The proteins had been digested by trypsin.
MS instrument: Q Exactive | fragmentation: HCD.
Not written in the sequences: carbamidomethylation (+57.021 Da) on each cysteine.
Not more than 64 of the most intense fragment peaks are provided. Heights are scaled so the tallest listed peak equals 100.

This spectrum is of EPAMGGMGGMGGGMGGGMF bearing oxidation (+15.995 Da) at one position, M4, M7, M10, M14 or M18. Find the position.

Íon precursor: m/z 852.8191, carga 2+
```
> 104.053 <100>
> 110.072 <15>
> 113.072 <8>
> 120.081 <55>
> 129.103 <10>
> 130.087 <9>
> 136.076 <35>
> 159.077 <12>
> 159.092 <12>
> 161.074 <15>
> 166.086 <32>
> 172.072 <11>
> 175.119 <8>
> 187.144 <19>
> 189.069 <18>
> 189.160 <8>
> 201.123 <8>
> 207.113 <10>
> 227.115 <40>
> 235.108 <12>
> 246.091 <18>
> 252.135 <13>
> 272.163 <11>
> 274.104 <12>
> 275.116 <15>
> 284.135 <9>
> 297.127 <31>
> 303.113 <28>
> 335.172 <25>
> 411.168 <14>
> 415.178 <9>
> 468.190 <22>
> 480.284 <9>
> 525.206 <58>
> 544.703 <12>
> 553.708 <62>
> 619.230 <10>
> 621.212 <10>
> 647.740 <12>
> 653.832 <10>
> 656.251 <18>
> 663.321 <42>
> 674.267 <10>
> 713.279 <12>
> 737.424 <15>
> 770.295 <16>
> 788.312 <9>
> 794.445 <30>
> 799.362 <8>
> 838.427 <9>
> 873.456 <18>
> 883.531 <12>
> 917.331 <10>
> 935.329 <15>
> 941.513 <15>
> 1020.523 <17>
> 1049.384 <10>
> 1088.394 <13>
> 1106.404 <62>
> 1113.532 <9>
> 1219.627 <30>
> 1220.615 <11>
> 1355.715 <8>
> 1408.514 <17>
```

The site turns out to be M10: EPAMGGMGGM[Oxidation]GGGMGGGMF. The assignment to M10 agrees with b7 at 674.267 and b9 at 788.312, while the assignment to M7 does not. The ions b10 at 935.329, b12 at 1049.384 and b13 at 1106.404 fit M10 and not M14. Looking at b7 at 674.267 and b9 at 788.312, the match is with M10, not with M4.

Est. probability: 90%
Fragment matches: 104.053 imm(M), 120.081 imm(F), 161.074 internal-MG-CO, 166.086 y1, 172.072 internal-GGG, 189.069 internal-MG, 246.091 internal-MGG, 297.127 y2, 303.113 internal-GGMG, 411.168 y4, 468.190 y5, 525.206 b6-H2O, 656.251 y7, 674.267 b7, 713.279 y8, 770.295 y9, 788.312 b9, 917.331 y10, 935.329 b10, 1049.384 b12, 1088.394 b13-H2O, 1106.404 b13, 1408.514 b17